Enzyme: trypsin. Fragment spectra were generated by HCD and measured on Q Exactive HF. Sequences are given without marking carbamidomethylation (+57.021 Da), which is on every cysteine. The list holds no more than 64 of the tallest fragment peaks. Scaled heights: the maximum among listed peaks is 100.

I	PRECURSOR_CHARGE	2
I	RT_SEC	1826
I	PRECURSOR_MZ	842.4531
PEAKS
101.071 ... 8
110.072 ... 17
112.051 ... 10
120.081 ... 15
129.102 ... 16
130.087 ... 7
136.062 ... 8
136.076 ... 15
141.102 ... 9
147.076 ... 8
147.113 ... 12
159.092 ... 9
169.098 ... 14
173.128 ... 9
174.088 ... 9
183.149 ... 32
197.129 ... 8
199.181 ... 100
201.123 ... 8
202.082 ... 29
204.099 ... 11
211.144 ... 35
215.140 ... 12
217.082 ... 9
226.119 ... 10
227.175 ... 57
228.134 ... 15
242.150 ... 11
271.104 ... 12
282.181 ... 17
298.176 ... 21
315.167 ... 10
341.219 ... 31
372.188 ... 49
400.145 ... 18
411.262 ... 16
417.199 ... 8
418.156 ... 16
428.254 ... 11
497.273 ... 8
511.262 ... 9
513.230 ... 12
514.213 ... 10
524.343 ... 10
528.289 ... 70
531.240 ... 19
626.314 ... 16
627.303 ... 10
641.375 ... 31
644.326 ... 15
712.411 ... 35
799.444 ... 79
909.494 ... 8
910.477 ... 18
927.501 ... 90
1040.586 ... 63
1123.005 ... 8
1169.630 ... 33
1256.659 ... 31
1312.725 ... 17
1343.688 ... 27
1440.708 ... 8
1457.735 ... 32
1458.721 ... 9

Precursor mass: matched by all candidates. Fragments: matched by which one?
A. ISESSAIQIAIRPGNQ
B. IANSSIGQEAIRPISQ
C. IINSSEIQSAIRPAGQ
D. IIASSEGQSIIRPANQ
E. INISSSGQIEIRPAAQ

Answer: C
b and y ions that find a matching peak: 4 for A, 1 for B, 18 for C, 4 for D and 7 for E.

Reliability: confident, 99%
Peaks accounted for:
101.071	Imm-Q
141.102	internal-PA-CO
147.076	y1+
169.098	internal-PA
174.088	internal-NS-CO
199.181	a2+
202.082	internal-NS
204.099	y2+
217.082	internal-SE
226.119	internal-PAG
227.175	b2+
228.134	internal-IN
242.150	internal-IQ
315.167	internal-INS
341.219	b3+
372.188	y4+
417.199	internal-SSEI
418.156	internal-NSSE
428.254	b4+
497.273	b5-H2O+
511.262	y5-NH3+
528.289	y5+
626.314	b6-H2O+
627.303	b6-NH3+
641.375	y6+
644.326	b6+
712.411	y7+
799.444	y8+
909.494	y9-H2O+
910.477	y9-NH3+
927.501	y9+
1040.586	y10+
1169.630	y11+
1256.659	y12+
1312.725	b12+
1343.688	y13+
1440.708	y14-NH3+
1457.735	y14+